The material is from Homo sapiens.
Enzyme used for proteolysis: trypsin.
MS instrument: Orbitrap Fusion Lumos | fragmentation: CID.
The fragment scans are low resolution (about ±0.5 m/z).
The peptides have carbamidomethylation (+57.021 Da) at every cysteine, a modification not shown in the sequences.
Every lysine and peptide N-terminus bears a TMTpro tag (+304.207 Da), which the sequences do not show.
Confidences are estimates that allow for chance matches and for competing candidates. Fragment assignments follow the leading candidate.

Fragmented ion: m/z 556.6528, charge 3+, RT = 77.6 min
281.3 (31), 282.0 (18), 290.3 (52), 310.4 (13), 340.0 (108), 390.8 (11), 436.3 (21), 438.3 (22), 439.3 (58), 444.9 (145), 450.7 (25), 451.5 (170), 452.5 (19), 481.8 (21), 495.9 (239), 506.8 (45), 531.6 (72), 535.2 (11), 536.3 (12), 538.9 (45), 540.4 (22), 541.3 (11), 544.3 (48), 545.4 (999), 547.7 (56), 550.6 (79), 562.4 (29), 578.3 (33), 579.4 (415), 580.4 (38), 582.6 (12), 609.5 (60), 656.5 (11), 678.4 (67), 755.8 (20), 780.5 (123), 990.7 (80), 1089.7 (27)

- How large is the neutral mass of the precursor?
  Neutral mass = 3 × (m/z − 1.00728) = 1666.937 Da.

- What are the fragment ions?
  545.4  b6++
579.4  y2
495.9  b5++
451.5  y1
444.9  y5++
780.5  b3
340.0  y3++
990.7  b5
678.4  y3
439.3  b4++
290.3  y2++
580.4  y2 iso1
562.4  y2-NH3
1089.7  b6
452.5  y1 iso1

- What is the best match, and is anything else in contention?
  ECWPLVQK - 0.98